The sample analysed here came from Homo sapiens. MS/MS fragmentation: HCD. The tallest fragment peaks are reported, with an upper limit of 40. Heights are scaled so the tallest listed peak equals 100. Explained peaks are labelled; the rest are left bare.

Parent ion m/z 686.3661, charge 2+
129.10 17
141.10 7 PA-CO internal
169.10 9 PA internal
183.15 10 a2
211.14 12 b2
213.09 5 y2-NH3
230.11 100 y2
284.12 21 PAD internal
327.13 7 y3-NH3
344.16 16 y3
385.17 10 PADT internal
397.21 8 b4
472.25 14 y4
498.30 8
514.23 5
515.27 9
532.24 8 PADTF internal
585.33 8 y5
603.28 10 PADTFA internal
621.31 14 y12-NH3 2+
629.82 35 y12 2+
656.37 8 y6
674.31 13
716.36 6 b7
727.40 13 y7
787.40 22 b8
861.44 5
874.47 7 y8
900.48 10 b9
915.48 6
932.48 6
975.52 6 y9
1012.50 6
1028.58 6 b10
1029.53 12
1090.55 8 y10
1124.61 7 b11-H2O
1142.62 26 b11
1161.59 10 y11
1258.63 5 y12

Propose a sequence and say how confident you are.
  IPADTFAALKNPN - confident, 99%